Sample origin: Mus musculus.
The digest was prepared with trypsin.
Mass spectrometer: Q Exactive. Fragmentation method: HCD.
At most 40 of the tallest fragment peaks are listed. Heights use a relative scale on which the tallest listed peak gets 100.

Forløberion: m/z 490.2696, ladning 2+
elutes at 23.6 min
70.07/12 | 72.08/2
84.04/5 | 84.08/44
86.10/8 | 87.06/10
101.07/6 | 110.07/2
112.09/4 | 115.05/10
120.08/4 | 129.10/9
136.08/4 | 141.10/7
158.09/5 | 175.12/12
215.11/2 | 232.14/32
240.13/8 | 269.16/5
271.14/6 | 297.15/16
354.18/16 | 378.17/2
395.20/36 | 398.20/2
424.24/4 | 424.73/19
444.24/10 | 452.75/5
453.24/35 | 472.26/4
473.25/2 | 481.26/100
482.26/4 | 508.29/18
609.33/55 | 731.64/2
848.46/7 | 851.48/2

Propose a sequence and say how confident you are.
{"QK(+114.04)TLYGR": "very high, 99%"}

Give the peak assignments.
175.12 y1, 232.14 y2, 395.20 y3, 508.29 y4, 609.33 y5, 851.48 y6, 158.09 y1-17, 215.11 y2-17, 378.17 y3-17, 354.18 b2-17, 101.07 a1, 481.26 precursor-18^2, 84.04 Q-17 immonium, 86.10 L/I immonium, 112.09 R-17 immonium, 136.08 Y immonium

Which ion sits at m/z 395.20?
The peak at m/z 395.20 is the ion y3, which here means the last 3 residues (YGR), charge 1+.

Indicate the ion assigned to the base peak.
The peak at m/z 481.26 is precursor-18^2: the whole peptide after loss of water.

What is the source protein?
NADPH oxidase 2 (Cybb, Q61093), residues 507 to 513.